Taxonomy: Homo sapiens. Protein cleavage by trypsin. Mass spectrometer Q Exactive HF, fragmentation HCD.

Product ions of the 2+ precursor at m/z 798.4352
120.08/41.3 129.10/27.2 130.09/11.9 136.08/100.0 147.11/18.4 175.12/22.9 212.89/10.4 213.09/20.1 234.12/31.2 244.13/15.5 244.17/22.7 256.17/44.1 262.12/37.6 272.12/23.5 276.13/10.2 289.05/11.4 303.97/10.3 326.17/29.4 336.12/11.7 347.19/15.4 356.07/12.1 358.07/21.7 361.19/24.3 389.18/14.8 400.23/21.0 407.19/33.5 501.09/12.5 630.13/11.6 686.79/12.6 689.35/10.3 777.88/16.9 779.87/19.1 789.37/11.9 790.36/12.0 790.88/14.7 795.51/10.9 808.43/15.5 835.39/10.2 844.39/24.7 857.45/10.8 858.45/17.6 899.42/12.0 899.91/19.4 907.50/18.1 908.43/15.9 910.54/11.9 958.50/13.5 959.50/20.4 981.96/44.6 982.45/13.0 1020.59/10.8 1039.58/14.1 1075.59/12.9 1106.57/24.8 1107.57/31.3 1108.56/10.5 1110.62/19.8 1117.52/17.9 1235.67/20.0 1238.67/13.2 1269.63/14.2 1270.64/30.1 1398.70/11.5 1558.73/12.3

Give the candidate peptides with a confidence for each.
1) NFVSQIVAENLHPK (99%)

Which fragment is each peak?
{"120.08": "imm. F", "129.10": "y1-H2O+", "130.09": "y1-NH3+", "147.11": "y1+", "234.12": "a2+", "244.17": "y2+", "262.12": "b2+", "361.19": "b3+", "689.35": "b6+", "808.43": "y7+", "907.50": "y8+", "1020.59": "y9+", "1235.67": "y11+"}
Further peaks fit a co-eluting peptide: DPIYFTGLASEPGAR (2+, m/z 797.40): y1+ 175.12, b2+ 213.09, b3+ 326.17, y4+ 400.23, y9+ 857.45, y10+ 958.50